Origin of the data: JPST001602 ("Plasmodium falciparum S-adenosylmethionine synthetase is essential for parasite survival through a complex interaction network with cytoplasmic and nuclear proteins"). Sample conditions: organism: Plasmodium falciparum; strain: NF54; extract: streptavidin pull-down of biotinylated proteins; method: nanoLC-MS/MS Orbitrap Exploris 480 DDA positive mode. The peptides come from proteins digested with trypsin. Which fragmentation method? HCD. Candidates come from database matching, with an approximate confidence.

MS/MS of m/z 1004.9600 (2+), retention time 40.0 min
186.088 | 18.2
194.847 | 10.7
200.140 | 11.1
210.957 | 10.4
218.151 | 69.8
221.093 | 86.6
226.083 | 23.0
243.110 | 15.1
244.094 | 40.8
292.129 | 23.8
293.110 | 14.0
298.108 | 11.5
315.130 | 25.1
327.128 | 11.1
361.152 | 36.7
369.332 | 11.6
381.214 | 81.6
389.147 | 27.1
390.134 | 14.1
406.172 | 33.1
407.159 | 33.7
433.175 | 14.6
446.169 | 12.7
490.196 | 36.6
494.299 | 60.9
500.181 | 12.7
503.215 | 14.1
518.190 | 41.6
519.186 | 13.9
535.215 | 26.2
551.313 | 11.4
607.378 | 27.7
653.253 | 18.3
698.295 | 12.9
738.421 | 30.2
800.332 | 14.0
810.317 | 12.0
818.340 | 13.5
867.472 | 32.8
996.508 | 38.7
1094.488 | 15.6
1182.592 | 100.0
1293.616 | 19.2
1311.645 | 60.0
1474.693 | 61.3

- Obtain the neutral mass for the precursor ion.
  A neutral mass of 2007.905 Da follows from (m/z − 1.00728) × 2.

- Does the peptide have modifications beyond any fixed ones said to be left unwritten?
  No.

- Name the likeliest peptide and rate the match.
  YGANEYEWEEMLLYAK, probability 99%

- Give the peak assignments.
  * 218.151 = y2+
* 381.214 = y3+
* 494.299 = y4+
* 607.378 = y5+
* 738.421 = y6+
* 867.472 = y7+
* 996.508 = y8+
* 1182.592 = y9+
* 1311.645 = y10+
* 1474.693 = y11+
* 221.093 = b2+
* 292.129 = b3+
* 406.172 = b4+
* 535.215 = b5+
* 200.140 = y2-H2O+
* 1293.616 = y10-H2O+
* 389.147 = b4-NH3+
* 518.190 = b5-NH3+
* 186.088 = internal AN
* 226.083 = internal NE-H2O
* 243.110 = internal GAN
* 244.094 = internal NE
* 315.130 = internal ANE
* 390.134 = internal EEM
* 407.159 = internal NEY
* 503.215 = internal EEML

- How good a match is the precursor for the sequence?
  Theory gives m/z 1004.9535; the error is then +6.5 ppm.